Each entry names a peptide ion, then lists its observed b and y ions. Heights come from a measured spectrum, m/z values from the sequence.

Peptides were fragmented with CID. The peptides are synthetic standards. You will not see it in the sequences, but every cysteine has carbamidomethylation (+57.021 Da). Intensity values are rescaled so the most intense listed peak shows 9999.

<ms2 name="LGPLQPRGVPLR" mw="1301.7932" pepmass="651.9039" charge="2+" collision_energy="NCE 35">
<mz>268.166 288.203 349.227 381.250 385.256 397.753 410.245 459.780 461.783 484.324 508.306 509.308 518.325 541.346 564.848 566.851 595.362 606.361 697.447 762.462 794.500 819.484 918.552 922.558 1015.605 1035.642 1128.689 1132.695 1189.716</mz>
<ab>2070 149 86 632 2529 1638 283 126 310 513 883 1167 313 3591 323 2734 1311 608 178 1850 1920 452 5102 208 447 81 9999 37 18</ab>
<assignment>"b3" "y2" "y6²⁺" "b4" "y3" "y7²⁺" "b8²⁺" "b9²⁺" "y8²⁺" "y4" "b10²⁺" "b5" "y9²⁺" "y5" "b11²⁺" "y10²⁺" "y11²⁺" "b6" "y6" "b7" "y7" "b8" "b9" "y8" "b10" "y9" "b11" "y10" "y11"</assignment>
</ms2>

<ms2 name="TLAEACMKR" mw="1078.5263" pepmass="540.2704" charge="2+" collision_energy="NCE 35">
<mz>175.119 215.139 286.176 297.646 303.214 333.165 397.686 415.219 433.205 434.254 453.215 486.256 489.747 594.285 646.286 665.322 777.327 794.365 865.402 905.422 978.486</mz>
<ab>601 2084 1025 39 301 692 647 845 9999 3152 126 452 1681 2347 196 4165 320 3508 9413 461 52</ab>
<assignment>"y1" "b2" "b3" "y4²⁺" "y2" "y5²⁺" "y6²⁺" "b4" "y7²⁺" "y3" "b8²⁺" "b5" "y8²⁺" "y4" "b6" "y5" "b7" "y6" "y7" "b8" "y8"</assignment>
</ms2>

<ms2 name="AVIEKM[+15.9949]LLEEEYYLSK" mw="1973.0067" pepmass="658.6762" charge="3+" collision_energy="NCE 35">
<mz>234.145 271.171 284.197 337.181 344.689 347.229 401.231 401.703 413.239 457.773 466.224 510.292 522.294 530.745 541.334 586.815 587.287 651.336 673.356 688.370 717.347 732.868 781.395 801.454 802.398 814.400 845.916 870.942 902.458 914.458 914.538 931.441 951.992 1043.581 1060.483 1172.623 1173.567 1301.666 1464.729</mz>
<ab>779 31 276 23 59 738 500 500 360 1335 328 1542 1693 467 153 1096 1599 714 2309 273 203 1783 911 1627 1952 1820 2013 2505 9999 2541 2541 2043 71 865 2173 105 226 108 14</ab>
<assignment>"y2" "b5²⁺" "b3" "y5²⁺" "b6²⁺" "y3" "b7²⁺" "y6²⁺" "b4" "b8²⁺" "y7²⁺" "y4" "b9²⁺" "y8²⁺" "b5" "b10²⁺" "y9²⁺" "b11²⁺" "y5" "b6" "y11²⁺" "b12²⁺" "y12²⁺" "b7" "y6" "b13²⁺" "y13²⁺" "b14²⁺" "y14²⁺" "b15²⁺" "b8" "y7" "y15²⁺" "b9" "y8" "b10" "y9" "b11" "b12"</assignment>
</ms2>

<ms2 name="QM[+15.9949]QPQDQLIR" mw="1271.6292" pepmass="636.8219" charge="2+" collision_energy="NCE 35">
<mz>175.119 276.101 288.203 401.287 404.160 435.246 499.275 501.213 529.346 572.793 644.373 744.298 772.431 869.484 872.357 985.441 997.543 1098.525 1144.578</mz>
<ab>5 1160 1759 1483 695 2137 885 178 2846 257 1614 899 391 9999 172 113 1338 506 34</ab>
<assignment>"y1" "b2" "y2" "y3" "b3" "y7²⁺" "y8²⁺" "b4" "y4" "y9²⁺" "y5" "b6" "y6" "y7" "b7" "b8" "y8" "b9" "y9"</assignment>
</ms2>

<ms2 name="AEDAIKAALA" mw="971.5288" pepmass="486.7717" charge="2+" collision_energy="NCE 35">
<mz>201.087 203.139 237.158 274.176 316.114 345.213 350.187 385.706 387.151 442.248 451.253 473.308 500.235 586.392 628.330 657.429 699.367 770.404 772.456 883.488 901.499</mz>
<ab>2978 1379 6 118 1526 483 12 1244 2646 9999 445 4511 4541 3061 529 1597 438 4785 6694 2807 45</ab>
<assignment>"b2" "y2" "y5²⁺" "y3" "b3" "y4" "b7²⁺" "b8²⁺" "b4" "b9²⁺" "y9²⁺" "y5" "b5" "y6" "b6" "y7" "b7" "b8" "y8" "b9" "y9"</assignment>
</ms2>

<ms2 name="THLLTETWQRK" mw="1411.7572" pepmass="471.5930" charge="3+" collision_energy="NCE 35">
<mz>147.113 152.111 216.140 233.145 239.114 283.668 303.214 309.180 348.190 352.198 359.703 424.225 431.272 474.749 491.753 531.291 555.783 566.330 587.833 617.352 633.833 656.362 695.372 718.399 796.420 847.442 948.490 982.499 1061.574</mz>
<ab>46 2 20 7 1455 22 159 206 11 571 1348 92 574 111 20 1280 11 102 9999 444 100 260 307 269 133 69 135 9 5</ab>
<assignment>"y1" "y2²⁺" "y3²⁺" "b4²⁺" "b2" "b5²⁺" "y2" "y4²⁺" "b6²⁺" "b3" "y5²⁺" "y6²⁺" "y3" "y7²⁺" "b8²⁺" "y8²⁺" "b9²⁺" "b5" "y9²⁺" "y4" "b10²⁺" "y10²⁺" "b6" "y5" "b7" "y6" "y7" "b8" "y8"</assignment>
</ms2>

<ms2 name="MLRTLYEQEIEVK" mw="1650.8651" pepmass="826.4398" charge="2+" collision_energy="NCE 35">
<mz>245.132 246.181 373.208 375.224 401.233 454.239 488.308 502.281 518.268 519.261 582.790 615.365 617.350 626.327 639.332 703.853 704.378 745.409 753.387 760.920 778.428 874.452 907.471 1035.529 1037.515 1150.599 1164.572 1251.647 1277.656 1406.698 1407.748 1505.767</mz>
<ab>55 994 113 718 863 167 1505 343 418 108 2405 1304 762 217 997 1038 785 1285 263 272 2236 664 3623 1924 1212 597 7387 903 3903 9999 5317 4099</ab>
<assignment>"b2" "y2" "y6²⁺" "y3" "b3" "b7²⁺" "y4" "b4" "b8²⁺" "y8²⁺" "b9²⁺" "b5" "y5" "y10²⁺" "b10²⁺" "b11²⁺" "y11²⁺" "y6" "b12²⁺" "y12²⁺" "b6" "y7" "b7" "b8" "y8" "y9" "b9" "y10" "b10" "b11" "y11" "b12"</assignment>
</ms2>

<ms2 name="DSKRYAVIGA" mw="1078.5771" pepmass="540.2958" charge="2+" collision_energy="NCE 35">
<mz>203.066 260.160 325.666 331.161 359.229 361.185 410.719 430.266 439.266 467.261 482.782 487.262 495.772 593.329 650.326 721.363 749.430 820.431 877.525 933.515 990.537</mz>
<ab>112 1166 24 27 187 182 1666 233 1243 9999 6035 621 1874 73 361 1343 427 4895 679 886 31</ab>
<assignment>"b2" "y3" "b5²⁺" "b3" "y4" "b6²⁺" "b7²⁺" "y5" "y8²⁺" "b8²⁺" "y9²⁺" "b4" "b9²⁺" "y6" "b5" "b6" "y7" "b7" "y8" "b8" "b9"</assignment>
</ms2>

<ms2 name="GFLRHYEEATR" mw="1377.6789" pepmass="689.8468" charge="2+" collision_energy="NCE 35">
<mz>205.097 276.167 303.148 318.181 347.204 387.706 452.227 453.209 474.282 476.246 516.749 531.260 552.267 587.802 602.791 605.289 611.341 661.336 768.352 774.405 903.447 905.411 1032.490 1061.512 1103.527 1174.596 1204.575</mz>
<ab>257 377 241 561 4580 231 698 947 3930 7436 1570 859 1415 1070 1348 1432 1575 392 3344 1472 8246 9999 6723 54 1799 23 1930</ab>
<assignment>"b2" "y2" "y5²⁺" "b3" "y3" "b6²⁺" "b7²⁺" "y7²⁺" "b4" "y4" "b8²⁺" "y8²⁺" "b9²⁺" "y9²⁺" "b10²⁺" "y5" "b5" "y10²⁺" "y6" "b6" "b7" "y7" "b8" "y8" "b9" "y9" "b10"</assignment>
</ms2>

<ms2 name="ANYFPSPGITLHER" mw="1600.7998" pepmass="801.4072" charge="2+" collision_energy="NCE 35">
<mz>304.162 349.151 413.233 441.220 461.759 496.219 505.275 553.801 554.305 593.272 627.336 649.830 655.352 680.304 708.867 714.351 765.889 768.436 777.357 825.458 834.378 922.510 947.462 1009.543 1048.510 1106.595 1161.594 1253.664 1298.653 1416.727 1427.695</mz>
<ab>560 1896 43 441 580 730 140 1546 1546 110 1970 10 893 373 821 131 295 246 291 156 38 2341 212 553 66 9999 139 469 163 63 290</ab>
<assignment>"y2" "b3" "y7²⁺" "y3" "y8²⁺" "b4" "y9²⁺" "y10²⁺" "y4" "b5" "y11²⁺" "b12²⁺" "y5" "b6" "y12²⁺" "b13²⁺" "y13²⁺" "y6" "b7" "y7" "b8" "y8" "b9" "y9" "b10" "y10" "b11" "y11" "b12" "y12" "b13"</assignment>
</ms2>